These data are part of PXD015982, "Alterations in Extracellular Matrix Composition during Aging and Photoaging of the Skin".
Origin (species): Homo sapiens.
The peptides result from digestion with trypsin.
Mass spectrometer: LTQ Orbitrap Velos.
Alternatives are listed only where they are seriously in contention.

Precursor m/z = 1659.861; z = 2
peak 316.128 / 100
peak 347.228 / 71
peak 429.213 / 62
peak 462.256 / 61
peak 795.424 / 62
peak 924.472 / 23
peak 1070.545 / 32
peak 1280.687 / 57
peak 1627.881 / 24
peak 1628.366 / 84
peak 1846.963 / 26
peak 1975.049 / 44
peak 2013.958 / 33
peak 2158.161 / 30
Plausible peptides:
1. WELLQQM[Oxidation]NVGTRPINLEPIFQGYIDSLK: fairly confident
Modified residues: oxidation on M7
Backbone bonds with an ion: 7 of 27
Order taken from the database: W1-E2, L4-E17, P18-I19, F20-Q21, G22-I24, S26-K28
Fragment matches:
316.128: b2
347.228: y3
429.213: b3
462.256: y4
795.424: y7
1070.545: y9
1280.687: y11